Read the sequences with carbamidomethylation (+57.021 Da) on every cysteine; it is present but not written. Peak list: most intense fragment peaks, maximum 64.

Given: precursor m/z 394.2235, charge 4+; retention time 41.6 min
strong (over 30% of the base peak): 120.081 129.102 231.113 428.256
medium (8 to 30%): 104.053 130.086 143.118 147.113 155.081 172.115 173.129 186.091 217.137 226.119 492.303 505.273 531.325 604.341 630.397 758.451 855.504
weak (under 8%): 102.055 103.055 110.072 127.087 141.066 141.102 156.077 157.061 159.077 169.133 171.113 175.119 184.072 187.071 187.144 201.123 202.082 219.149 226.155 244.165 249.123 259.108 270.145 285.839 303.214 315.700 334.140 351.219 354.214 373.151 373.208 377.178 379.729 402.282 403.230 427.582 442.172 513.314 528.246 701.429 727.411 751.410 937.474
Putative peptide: EFNSIKPGAVERVK (0.99)
Mods: none
Error: +1.6 ppm
Explained intensity: 66%
Bonds covered: 8 of 13
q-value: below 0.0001
Ions assigned: 120.081 is Imm-F; 129.102 is y(1)-H2O+; 428.256 is y(8)++; 855.504 is y(8)+; 758.451 is y(7)+; 531.325 is y(4)+; 147.113 is y(1)+; 173.129 is internal SI-CO; 226.119 is internal PGA; 143.118 is internal AV-CO; 492.303 is y(9)++; 130.086 is y(1)-NH3+; 630.397 is y(5)+; 155.081 is internal PG; 701.429 is y(6)+; 102.055 is a(1)+; 402.282 is y(3)+; 249.123 is a(2)+; 259.108 is b(2)-H2O+; 171.113 is internal AV; 202.082 is internal NS; 315.700 is y(5)++; 513.314 is y(4)-H2O+; 354.214 is internal KPGA; 285.839 is y(8)+++; 127.087 is internal PG-CO; 373.151 is b(3)-H2O+; 379.729 is y(7)++; 184.072 is internal NS-H2O; 351.219 is y(6)++; 226.155 is internal KP; 201.123 is internal SI

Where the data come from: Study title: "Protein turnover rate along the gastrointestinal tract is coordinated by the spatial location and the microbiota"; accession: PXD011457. The sample derives from Mus musculus. Enzyme: trypsin. Spectra were acquired by HCD fragmentation.